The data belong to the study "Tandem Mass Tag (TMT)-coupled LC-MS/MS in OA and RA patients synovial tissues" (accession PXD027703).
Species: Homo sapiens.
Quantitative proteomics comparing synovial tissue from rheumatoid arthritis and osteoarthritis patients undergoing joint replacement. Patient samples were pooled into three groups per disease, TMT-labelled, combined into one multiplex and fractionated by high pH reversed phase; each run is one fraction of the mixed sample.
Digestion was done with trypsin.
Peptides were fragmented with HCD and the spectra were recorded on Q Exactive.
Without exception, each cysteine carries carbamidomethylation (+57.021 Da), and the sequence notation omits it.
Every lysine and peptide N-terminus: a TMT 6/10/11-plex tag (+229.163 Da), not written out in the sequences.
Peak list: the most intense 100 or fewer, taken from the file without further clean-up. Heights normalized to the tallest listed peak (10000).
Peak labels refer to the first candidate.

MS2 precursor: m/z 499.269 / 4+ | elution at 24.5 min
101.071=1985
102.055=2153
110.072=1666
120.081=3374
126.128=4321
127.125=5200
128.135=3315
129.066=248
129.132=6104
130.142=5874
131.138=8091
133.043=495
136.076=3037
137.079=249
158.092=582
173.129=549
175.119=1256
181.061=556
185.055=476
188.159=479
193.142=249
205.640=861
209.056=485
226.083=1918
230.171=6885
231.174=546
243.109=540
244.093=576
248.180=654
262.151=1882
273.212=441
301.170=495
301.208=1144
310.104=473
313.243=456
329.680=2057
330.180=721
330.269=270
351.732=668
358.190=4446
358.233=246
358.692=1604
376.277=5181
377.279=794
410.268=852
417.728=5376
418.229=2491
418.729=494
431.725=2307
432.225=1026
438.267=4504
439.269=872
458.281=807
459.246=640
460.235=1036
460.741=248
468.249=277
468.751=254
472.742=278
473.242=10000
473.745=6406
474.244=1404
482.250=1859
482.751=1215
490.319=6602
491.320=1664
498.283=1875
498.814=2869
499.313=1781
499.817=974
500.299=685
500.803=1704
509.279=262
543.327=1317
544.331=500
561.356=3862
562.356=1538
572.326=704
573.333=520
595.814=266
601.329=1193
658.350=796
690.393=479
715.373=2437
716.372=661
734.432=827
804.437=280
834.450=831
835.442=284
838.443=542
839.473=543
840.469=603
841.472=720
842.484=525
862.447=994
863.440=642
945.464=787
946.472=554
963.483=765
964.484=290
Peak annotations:
| m/z | ion |
|---|---|
| 101.07 | imm Q |
| 102.06 | imm E |
| 110.07 | imm H |
| 120.08 | imm F |
| 126.13 | tag reporter |
| 127.13 | tag reporter |
| 128.14 | tag reporter |
| 129.13 | tag reporter |
| 130.14 | tag reporter |
| 131.14 | tag reporter |
| 136.08 | imm Y |
| 137.08 | imm Y+i |
| 226.08 | int NE-H2O |
| 230.17 | whole tag |
| 231.17 | whole tag+i |
| 243.11 | int QN |
| 244.09 | int NE |
| 273.21 | a1 |
| 301.17 | b3(2+) |
| 301.21 | b1 |
| 329.68 | b4(2+) |
| 330.18 | b4(2+)+i |
| 358.19 | b5(2+) |
| 358.69 | b5(2+)+i |
| 376.28 | y1 |
| 377.28 | y1+i |
| 410.27 | a2 |
| 431.73 | b6(2+) |
| 432.23 | b6(2+)+i |
| 438.27 | b2 |
| 439.27 | b2+i |
| 473.24 | b7-H2O(2+) |
| 473.75 | b7-H2O(2+)+i |
| 474.24 | b7-H2O(2+)+2i |
| 482.25 | b7(2+) |
| 482.75 | b7(2+)+i |
| 490.32 | y2 |
| 491.32 | y2+i |
| 561.36 | y3 |
| 562.36 | y3+i |
| 595.81 | b9(2+) |
| 601.33 | b3 |
| 658.35 | b4 |
| 690.39 | y4 |
| 715.37 | b5 |
| 716.37 | b5+i |
| 804.44 | y5 |
| 834.45 | a6 |
| 862.45 | b6 |
| 963.48 | b7 |
| 964.48 | b7+i |
ID: AHYGGFTVQNEANK - 99%
Modified residues: only the fixed ones
Chemical formula: C83[13C]8H138N22[15N]2O26
Calculated mass: 1993.0423 Da
Share of listed intensity explained: 75%
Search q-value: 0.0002
Source protein: Fibrinogen beta chain (FGB, P02675)
Organism: Homo sapiens
Observed mass: 1993.047 Da
Stretches of unproven order: V8-Q9